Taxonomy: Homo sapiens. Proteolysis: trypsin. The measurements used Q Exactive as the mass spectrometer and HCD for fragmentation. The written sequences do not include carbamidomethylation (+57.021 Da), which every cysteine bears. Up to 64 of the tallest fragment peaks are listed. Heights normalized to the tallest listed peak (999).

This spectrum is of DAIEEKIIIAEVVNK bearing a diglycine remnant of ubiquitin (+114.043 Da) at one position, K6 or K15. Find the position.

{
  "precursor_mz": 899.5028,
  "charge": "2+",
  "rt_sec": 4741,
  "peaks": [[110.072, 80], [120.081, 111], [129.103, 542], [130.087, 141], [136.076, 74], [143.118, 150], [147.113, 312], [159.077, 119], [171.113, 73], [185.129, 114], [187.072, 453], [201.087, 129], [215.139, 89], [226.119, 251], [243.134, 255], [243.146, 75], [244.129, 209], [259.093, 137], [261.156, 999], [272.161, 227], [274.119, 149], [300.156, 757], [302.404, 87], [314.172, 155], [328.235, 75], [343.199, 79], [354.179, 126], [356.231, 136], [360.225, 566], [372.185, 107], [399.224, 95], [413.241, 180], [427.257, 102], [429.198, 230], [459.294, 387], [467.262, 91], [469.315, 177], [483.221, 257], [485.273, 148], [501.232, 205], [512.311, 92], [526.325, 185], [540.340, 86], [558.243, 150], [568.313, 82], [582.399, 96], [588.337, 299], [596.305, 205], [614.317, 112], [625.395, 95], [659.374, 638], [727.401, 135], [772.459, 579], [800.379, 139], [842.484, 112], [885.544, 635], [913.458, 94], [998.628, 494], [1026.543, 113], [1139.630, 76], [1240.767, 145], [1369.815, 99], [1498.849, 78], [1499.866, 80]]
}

Site = K6; peptide = DAIEEK(+114.04)IIIAEVVNK. For y6 at 659.374, y7 at 772.459 and y8 at 885.544, K6 gives a match and placement on K15 gives none.

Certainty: high, 99%
Identified fragments: {"147.113": "y1 +K", "261.156": "y2 +N", "360.225": "y3 +V", "459.294": "y4 +V", "588.337": "y5 +E", "659.374": "y6 +A", "772.459": "y7 +I", "885.544": "y8 +I", "998.628": "y9 +I", "1240.767": "y10 +K(+114.04)", "1369.815": "y11 +E", "1498.849": "y12 +E", "187.072": "b2 +DA", "300.156": "b3 +I", "429.198": "b4 +E", "558.243": "b5 +E", "800.379": "b6 +K(+114.04)", "913.458": "b7 +I", "1026.543": "b8 +I", "1139.630": "b9 +I", "129.103": "y1-H2O", "130.087": "y1-NH3", "243.146": "y2-H2O", "244.129": "y2-NH3", "343.199": "y3-NH3", "159.077": "a2", "272.161": "a3", "185.129": "internal-AI", "201.087": "internal-AE", "215.139": "internal-IE-CO", "243.134": "internal-IE", "259.093": "internal-EE", "314.172": "internal-AIE", "328.235": "internal-K(+114.04)I-CO", "356.231": "internal-K(+114.04)I", "399.224": "internal-AEVV", "413.241": "internal-IAEV", "427.257": "internal-IIAE", "467.262": "internal-EK(+114.04)I-H2O", "469.315": "internal-K(+114.04)II", "483.221": "internal-EEK(+114.04)-H2O", "485.273": "internal-EK(+114.04)I", "501.232": "internal-EEK(+114.04)", "582.399": "internal-K(+114.04)III", "614.317": "internal-IEEK(+114.04)"}